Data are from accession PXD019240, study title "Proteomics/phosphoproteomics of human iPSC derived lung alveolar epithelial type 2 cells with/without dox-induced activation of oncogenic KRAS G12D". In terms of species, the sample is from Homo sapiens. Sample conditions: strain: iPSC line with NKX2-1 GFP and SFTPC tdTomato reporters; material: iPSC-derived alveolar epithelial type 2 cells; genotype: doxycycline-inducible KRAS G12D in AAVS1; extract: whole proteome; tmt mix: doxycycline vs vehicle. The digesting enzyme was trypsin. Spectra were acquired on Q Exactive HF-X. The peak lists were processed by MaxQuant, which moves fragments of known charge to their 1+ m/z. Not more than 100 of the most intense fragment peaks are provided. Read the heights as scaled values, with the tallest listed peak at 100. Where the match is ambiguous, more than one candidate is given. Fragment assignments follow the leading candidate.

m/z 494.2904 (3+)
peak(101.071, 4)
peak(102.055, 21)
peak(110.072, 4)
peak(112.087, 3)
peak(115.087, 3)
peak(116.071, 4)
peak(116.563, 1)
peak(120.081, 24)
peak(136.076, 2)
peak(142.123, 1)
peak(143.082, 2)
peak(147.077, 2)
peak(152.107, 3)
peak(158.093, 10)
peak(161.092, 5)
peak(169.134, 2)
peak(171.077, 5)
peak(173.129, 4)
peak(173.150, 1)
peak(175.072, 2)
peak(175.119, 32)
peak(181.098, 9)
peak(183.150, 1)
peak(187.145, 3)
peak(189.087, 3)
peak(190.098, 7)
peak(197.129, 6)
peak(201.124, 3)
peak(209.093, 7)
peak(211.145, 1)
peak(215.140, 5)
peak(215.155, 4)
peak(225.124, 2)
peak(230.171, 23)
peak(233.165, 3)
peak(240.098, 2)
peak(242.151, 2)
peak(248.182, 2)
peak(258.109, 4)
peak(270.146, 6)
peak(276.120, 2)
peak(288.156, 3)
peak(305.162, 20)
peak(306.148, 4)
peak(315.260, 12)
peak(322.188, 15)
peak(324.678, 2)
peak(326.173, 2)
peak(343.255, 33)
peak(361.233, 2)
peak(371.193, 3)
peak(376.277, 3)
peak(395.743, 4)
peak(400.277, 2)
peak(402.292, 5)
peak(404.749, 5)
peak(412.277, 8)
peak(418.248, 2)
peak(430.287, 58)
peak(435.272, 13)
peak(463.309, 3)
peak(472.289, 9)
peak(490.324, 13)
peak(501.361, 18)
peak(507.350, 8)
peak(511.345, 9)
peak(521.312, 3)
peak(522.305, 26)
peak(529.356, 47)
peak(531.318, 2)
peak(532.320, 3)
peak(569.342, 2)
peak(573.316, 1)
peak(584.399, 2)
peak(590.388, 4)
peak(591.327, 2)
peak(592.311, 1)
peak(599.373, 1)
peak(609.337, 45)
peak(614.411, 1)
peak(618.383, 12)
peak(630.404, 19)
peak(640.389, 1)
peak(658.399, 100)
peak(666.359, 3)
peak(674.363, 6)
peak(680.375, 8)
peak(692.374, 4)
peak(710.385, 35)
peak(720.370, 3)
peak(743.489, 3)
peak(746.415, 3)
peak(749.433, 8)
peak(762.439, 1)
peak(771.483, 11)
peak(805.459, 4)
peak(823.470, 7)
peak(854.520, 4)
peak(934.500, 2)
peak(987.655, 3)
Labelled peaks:
175.119,y1
322.188,y2
435.272,y3
522.305,y4
609.337,y5
710.385,y6
823.470,y7
343.255,b1
430.287,b2
529.356,b3
658.399,b4
771.483,b5
158.093,y1-17
305.162,y2-17
418.248,y3-17
591.327,y5-18
592.311,y5-17
692.374,y6-18
805.459,y7-18
934.500,y8-18
412.277,b2-18
511.345,b3-18
640.389,b4-18
854.520,b6-18
315.260,a1
402.292,a2
501.361,a3
630.404,a4
743.489,a5
147.077,int SS-28
161.092,int TS-28
171.077,int TS-18
173.129,int SL-28
175.072,int SS
187.145,int LT-28
189.087,int TS
197.129,int LT-18
201.124,int SL
215.140,int LT
258.109,int TSS-18
270.146,int SSL-18
276.120,int TSS
288.156,int SSL
102.055,Imm-E
112.087,Imm-R-17
120.081,Imm-F
230.171,tag ion
Top hit: [TMT6plex]-LSVELTSSLFR (confident)
PTMs: a TMT 6/10/11-plex tag on the N-terminus
Molecular formula: C64[13C]4H114N15[15N]O20
Theoretical neutral mass: 1479.8500 Da
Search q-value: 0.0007
Protein match: Catenin beta-1 (CTNNB1, P35222)
Organism: Homo sapiens
Observed mass: 1479.849 Da